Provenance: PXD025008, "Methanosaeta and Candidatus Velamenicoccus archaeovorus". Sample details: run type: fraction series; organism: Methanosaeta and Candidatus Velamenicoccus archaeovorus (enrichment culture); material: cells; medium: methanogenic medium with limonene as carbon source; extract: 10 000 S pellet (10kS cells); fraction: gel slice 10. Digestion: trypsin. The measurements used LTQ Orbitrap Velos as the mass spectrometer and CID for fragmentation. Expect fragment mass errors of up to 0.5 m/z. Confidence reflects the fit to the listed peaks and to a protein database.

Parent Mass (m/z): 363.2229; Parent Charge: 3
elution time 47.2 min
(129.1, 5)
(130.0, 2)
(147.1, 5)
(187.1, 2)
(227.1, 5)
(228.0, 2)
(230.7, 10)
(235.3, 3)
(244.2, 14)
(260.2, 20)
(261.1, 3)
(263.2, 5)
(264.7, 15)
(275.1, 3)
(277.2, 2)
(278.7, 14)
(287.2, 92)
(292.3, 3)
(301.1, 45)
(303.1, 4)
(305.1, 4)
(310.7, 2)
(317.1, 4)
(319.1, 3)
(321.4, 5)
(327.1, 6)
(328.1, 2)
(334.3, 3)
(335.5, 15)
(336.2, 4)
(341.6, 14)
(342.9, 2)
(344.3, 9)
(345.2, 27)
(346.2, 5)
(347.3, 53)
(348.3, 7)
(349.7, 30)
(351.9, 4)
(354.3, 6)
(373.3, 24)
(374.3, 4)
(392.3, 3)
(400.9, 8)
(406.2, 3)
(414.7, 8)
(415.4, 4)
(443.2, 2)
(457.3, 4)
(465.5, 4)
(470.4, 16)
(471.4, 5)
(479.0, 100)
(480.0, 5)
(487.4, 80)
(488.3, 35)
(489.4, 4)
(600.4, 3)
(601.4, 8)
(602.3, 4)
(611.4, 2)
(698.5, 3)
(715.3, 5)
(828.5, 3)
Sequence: MKDILNIIK [very high, 99%]
Chemical formula: C49H90N12O13S; Precursor mass error: -0.2 ppm; Matched intensity: 48%; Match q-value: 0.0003; Precursor neutral mass: 1086.647 Da
Labelled peaks: y1 = 147.1; y3 = 373.3; y4 = 487.4; y4++ = 244.2; y5 = 600.4; y8++ = 479.0; b5 = 601.4; b6 = 715.3; y1-H2O = 129.1; a3 = 347.3; b2 or y2 = 260.2; b5++ or y5++ = 301.1; b7++ or y7++ = 414.7; y3 isotope = 374.3; b5 isotope = 602.3